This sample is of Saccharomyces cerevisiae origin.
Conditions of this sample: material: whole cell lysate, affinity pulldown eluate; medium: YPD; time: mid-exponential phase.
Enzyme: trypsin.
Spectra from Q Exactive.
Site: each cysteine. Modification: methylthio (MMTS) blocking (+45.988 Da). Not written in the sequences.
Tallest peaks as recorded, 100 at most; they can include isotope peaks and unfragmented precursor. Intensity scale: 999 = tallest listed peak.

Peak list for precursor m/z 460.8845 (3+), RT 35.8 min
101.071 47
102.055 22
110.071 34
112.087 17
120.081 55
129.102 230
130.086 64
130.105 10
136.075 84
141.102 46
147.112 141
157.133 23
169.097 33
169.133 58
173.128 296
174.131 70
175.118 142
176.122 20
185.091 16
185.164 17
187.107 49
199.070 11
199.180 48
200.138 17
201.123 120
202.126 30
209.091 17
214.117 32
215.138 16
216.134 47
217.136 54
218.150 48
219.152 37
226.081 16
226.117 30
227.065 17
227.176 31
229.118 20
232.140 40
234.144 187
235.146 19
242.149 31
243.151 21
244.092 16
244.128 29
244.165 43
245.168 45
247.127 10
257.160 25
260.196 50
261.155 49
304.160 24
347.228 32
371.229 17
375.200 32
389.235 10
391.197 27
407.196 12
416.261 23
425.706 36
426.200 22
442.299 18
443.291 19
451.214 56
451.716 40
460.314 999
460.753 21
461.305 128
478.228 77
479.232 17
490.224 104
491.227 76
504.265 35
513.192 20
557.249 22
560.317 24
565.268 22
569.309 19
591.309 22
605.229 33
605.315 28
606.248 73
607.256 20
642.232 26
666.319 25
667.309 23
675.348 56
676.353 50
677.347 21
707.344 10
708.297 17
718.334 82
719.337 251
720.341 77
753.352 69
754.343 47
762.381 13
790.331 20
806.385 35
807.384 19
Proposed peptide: DKYALDGQNDNK, 0.99
Molecular formula: C57H89N17O23 | Calculated monoisotopic mass: 1379.6317 Da | Precursor mass error: -0.0 ppm | Explained intensity: 18% | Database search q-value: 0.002 | Protein: Protein transport protein SEC39 (SEC39, Q12745) | Organism: Saccharomyces cerevisiae
Assignments: {"101.071": "imm Q", "129.102": "y1-H2O+", "130.086": "y1-NH3+", "130.105": "y1-H2O+ iso1", "136.075": "imm Y", "147.112": "y1+", "216.134": "a2+", "226.117": "b2-H2O+", "244.128": "b2+", "261.155": "y2+", "407.196": "b3+", "478.228": "b4+", "479.232": "b4+ iso1", "490.224": "y4+", "591.309": "b5+", "790.331": "y7+"}